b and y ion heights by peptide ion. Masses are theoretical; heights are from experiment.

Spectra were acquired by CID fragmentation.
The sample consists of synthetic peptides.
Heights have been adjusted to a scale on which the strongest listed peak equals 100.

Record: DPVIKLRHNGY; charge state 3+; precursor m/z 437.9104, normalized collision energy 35
182.081:1% "y1"
213.087:1% "b2"
239.103:1% "y2"
277.171:1% "b5++"
312.155:1% "b3"
323.656:1% "y5++"
333.713:1% "b6++"
353.146:1% "y3"
380.198:1% "y6++"
411.763:1% "b7++"
425.239:2% "b4"
444.246:1% "y7++"
480.293:1% "b8++"
490.204:100% "y4"
500.788:6% "y8++"
537.314:1% "b9++"
550.322:6% "y9++"
565.825:3% "b10++"
598.849:2% "y10++"
646.306:1% "y5"
666.419:1% "b6"
759.390:1% "y6"
822.520:1% "b7"
1099.637:1% "y9"

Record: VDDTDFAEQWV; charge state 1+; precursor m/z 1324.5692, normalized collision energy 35
431.177:1% "b4"
432.224:1% "y3"
546.204:1% "b5"
561.267:1% "y4"
632.304:2% "y5"
693.273:3% "b6"
764.310:7% "b7"
779.372:2% "y6"
893.352:15% "b8"
894.399:2% "y7"
995.447:1% "y8"
1021.411:47% "b9"
1110.474:2% "y9"
1207.490:100% "b10"
1225.501:1% "y10"

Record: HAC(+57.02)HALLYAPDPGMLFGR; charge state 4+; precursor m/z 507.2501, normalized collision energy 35
169.402:1% "b4+++"
175.119:1% "y1"
185.071:1% "b3++"
190.108:1% "y3++"
193.082:1% "b5+++"
209.103:1% "b2"
232.140:5% "y2"
246.650:5% "y4++"
253.600:1% "b4++"
268.471:1% "b7+++"
289.119:1% "b5++"
312.170:6% "y5++"
345.661:1% "b6++"
346.504:1% "b9+++"
369.134:1% "b3"
379.209:44% "y3"
389.207:92% "y7++"
402.203:3% "b7++"
417.198:9% "b11+++"
449.549:7% "b12+++"
468.556:22% "b13+++"
483.734:8% "b8++"
492.293:40% "y4"
495.247:14% "y9++"
506.193:1% "b4"
519.253:20% "b9++"
553.289:1% "y15+++"
567.779:1% "b10++"
577.230:1% "b5"
598.953:8% "b16+++"
606.632:1% "y16+++"
612.298:1% "y11++"
617.961:1% "b17+++"
623.333:10% "y5"
625.293:100% "b11++"
630.311:1% "y17+++"
668.840:1% "y12++"
673.819:1% "b12++"
680.355:7% "y6"
690.314:1% "b6"
702.330:86% "b13++"
725.382:1% "y13++"
767.850:55% "b14++"
777.408:7% "y7"
803.398:1% "b7"
824.392:5% "b15++"
829.430:1% "y15++"
892.435:1% "y8"
926.437:1% "b17++"
966.461:2% "b8"
989.487:1% "y9"
1037.499:1% "b9"
1060.524:1% "y10"
1249.578:1% "b11"

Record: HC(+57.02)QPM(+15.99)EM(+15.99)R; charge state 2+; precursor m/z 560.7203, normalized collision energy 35
298.097:52% "b2"
322.154:26% "y2"
400.147:14% "b6++"
412.175:8% "y6++"
426.155:25% "b3"
492.191:36% "y7++"
670.244:25% "b5"
695.285:100% "y5"
799.286:18% "b6"
823.344:86% "y6"
983.374:33% "y7"